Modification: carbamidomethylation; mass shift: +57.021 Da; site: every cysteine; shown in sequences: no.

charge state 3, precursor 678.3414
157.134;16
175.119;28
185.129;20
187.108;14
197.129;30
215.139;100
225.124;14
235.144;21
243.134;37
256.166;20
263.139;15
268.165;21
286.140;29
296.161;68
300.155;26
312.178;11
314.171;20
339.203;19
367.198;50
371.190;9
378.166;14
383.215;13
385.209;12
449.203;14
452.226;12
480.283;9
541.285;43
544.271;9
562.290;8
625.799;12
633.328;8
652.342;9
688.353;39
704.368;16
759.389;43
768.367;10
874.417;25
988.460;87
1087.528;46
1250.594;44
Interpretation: ELAALADVYVNDAFGTAHR, probability 99%
Precursor error: +0.5 ppm
Share of listed intensity explained: 87%
Protein match: Phosphoglycerate kinase (pgk, Q1D8J0)
Protein positions: 133-151
Protein's organism: Myxococcus xanthus
Neutral mass: 2032.002 Da
Residues whose order the peaks leave open: E1-L2, A6-V8, G15-T16
Assigned peaks:
157.134;16 (int. LA-CO)
175.119;28 (y1)
185.129;20 (int. LA)
187.108;14 (n/a)
197.129;30 (n/a)
215.139;100 (a2)
225.124;14 (b2-H2O)
235.144;21 (int. VY-CO)
243.134;37 (b2)
256.166;20 (int. LAA)
263.139;15 (int. VY)
268.165;21 (n/a)
286.140;29 (int. ADV)
296.161;68 (b3-H2O)
300.155;26 (int. LAD)
312.178;11 (y2)
314.171;20 (b3)
339.203;19 (n/a)
367.198;50 (b4-H2O)
371.190;9 (y7-H2O++)
378.166;14 (int. DVY)
383.215;13 (y3)
385.209;12 (b4)
449.203;14 (int. ADVY)
452.226;12 (n/a)
480.283;9 (b5-H2O)
541.285;43 (y5)
544.271;9 (y10++)
562.290;8 (n/a)
625.799;12 (y11++)
633.328;8 (n/a)
652.342;9 (n/a)
688.353;39 (y6)
704.368;16 (n/a)
759.389;43 (y7)
768.367;10 (y14++)
874.417;25 (y8)
988.460;87 (y9)
1087.528;46 (y10)
1250.594;44 (y11)

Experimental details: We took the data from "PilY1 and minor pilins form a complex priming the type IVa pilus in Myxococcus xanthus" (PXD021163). The sample derives from Myxococcus xanthus DK 1622. Conditions of this sample: strain: DK1622 derivative. Proteolytic enzyme: trypsin. Acquired on Q Exactive.